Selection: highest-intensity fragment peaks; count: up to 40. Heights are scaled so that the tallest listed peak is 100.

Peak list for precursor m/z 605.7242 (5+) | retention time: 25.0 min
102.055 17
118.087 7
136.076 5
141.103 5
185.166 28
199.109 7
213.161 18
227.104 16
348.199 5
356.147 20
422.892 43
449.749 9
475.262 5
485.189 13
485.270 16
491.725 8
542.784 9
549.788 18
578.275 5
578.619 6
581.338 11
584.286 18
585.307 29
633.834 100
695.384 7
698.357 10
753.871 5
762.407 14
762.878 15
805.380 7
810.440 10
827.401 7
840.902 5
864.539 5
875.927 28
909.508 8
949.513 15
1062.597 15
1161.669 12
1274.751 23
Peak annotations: y(9)^2 = 449.75, y(10)^2 +A = 485.27, y(11)^2 +E = 549.79, y(12)^2 +A = 585.31, y(13)^2 +P = 633.83, y(13)^3 = 422.89, y(14)^2 +E = 698.36, y(15)^2 +E = 762.88, y(16)^2 +E = 827.40, y(17)^2 +P = 875.93, y(17)^3 = 584.29, b(2) +LV = 213.16, b(8) = 864.54, b(11) +PEA = 1161.67, b(11)^2 = 581.34, b(12) +L = 1274.75, y(15)-18^2 = 753.87, a(2) = 185.17, int(PE-28) = 199.11, int(PE) = 227.10, int(PEE) = 356.15, int(PEEE) = 485.19, imm. E = 102.06
First choice: LVLVDRPAPEALPEEEPAEAAAERPAGAR (good)
Error: +5.6 ppm; Cleavages seen: 12 of 28; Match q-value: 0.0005

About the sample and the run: The sample was prepared from Desulfofundulus sp. TPOSR. Recorded for this sample: strain: TPOSR (DSM 110707); genome: GCF_011393055.1; material: cells; time: mid-exponential phase. Proteins were subjected to digestion with trypsin. Spectra were acquired by HCD fragmentation; the instrument was Orbitrap Exploris 480.